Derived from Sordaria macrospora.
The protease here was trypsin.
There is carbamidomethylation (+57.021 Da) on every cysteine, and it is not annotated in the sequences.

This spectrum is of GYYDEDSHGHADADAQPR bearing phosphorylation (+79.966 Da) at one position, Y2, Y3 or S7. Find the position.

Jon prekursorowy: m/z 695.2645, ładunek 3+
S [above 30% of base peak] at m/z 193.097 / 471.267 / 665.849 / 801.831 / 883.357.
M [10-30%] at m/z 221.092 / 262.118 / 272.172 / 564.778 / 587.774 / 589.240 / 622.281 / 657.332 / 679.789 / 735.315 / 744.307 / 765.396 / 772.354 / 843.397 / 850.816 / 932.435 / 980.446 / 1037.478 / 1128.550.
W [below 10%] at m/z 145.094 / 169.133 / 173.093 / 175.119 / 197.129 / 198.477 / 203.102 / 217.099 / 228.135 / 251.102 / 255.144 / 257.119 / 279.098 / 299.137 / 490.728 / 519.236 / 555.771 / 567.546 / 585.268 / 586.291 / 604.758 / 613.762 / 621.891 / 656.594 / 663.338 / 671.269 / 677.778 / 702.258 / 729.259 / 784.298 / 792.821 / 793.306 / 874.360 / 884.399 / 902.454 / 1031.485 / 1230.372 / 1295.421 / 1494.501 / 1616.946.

It is on S7, making the peptide GYYDEDS(+79.97)HGHADADAQPR. y12 2+ at 671.269, y14 2+ at 793.306 and y15 2+ at 850.816 will fit S7 but will not fit Y3. Looking at b2 at 221.092, y14 2+ at 793.306 and y15 2+ at 850.816, the match is with S7, not with Y2.

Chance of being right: 99%
Ions assigned:
y1: 175.119
y2: 272.172
y4: 471.267
y5: 586.291
y6: 657.332
y7: 772.354
y8: 843.397
y9: 980.446
y9 2+: 490.728
y10: 1037.478
y10 2+: 519.236
y11 2+: 587.774
y12 2+: 671.269
y14 2+: 793.306
y15 2+: 850.816
y15 3+: 567.546
b2: 221.092
y2-NH3: 255.144
y12-H3PO4 2+: 622.281
y13-H3PO4 2+: 679.789
y14-H3PO4 2+: 744.307
y14-H2O 2+: 784.298
y15-H3PO4 2+: 801.831
y16-H3PO4 2+: 883.357
a2: 193.097
int. YD-CO: 251.102
int. YD: 279.098